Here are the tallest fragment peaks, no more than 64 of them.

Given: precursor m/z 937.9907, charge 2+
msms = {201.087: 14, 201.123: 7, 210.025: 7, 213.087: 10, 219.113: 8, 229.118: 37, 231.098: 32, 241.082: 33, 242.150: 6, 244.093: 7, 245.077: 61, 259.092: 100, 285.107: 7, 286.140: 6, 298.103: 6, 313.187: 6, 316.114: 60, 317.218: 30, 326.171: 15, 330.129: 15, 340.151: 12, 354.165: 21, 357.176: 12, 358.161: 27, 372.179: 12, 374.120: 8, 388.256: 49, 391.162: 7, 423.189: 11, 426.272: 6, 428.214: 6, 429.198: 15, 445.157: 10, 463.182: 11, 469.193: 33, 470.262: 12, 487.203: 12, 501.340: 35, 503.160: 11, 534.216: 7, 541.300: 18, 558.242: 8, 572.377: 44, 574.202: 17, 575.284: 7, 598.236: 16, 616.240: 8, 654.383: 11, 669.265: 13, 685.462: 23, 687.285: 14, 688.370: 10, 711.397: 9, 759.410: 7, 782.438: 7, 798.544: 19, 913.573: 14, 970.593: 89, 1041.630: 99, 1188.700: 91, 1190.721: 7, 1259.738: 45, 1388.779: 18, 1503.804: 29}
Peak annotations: y3 (317.218), y4 (388.256), y5 (501.340), y6 (572.377), y7 (685.462), y8 (798.544), y9 (913.573), y10 (970.593), y11 (1041.630), y12 (1188.700), y13 (1259.738), y14 (1388.779), y15 (1503.804), b2 (259.092), b3 (372.179), b4 (487.203), b5 (616.240), b6 (687.285), b2-H2O (241.082), b3-H2O (354.165), b4-H2O (469.193), b5-H2O (598.236), a2 (231.098), internal EA (201.087), internal ID-CO (201.123), internal AF (219.113), internal ID (229.118), internal LAG (242.150), internal AGD (244.093), internal DE (245.077), internal GDI (286.140), internal DEA-H2O (298.103), internal ALAG (313.187), internal DEA (316.114), internal EID-H2O (340.151), internal AGDI (357.176), internal EID (358.161), internal FAGD (391.162), internal IDEA (429.198), internal DEAF (463.182)
Peptide candidates:
#1 EEIDEAFAGDIIALAGLK - confident, 99%
Molecular formula: C84H135N19O29; Precursor error: -0.2 ppm; Share of listed intensity explained: 83%; Backbone bonds with an ion: 14 of 17; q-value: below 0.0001; Protein match: Elongation factor G (fusA, Q5LMR4); Protein's organism: Ruegeria pomeroyi; Neutral mass: 1873.967 Da

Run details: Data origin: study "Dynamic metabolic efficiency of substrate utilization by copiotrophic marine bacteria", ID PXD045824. The study covers Alteromonas macleodii and Ruegeria pomeroyi DSS-3. Digestion: trypsin. Instrument of acquisition: Orbitrap Fusion.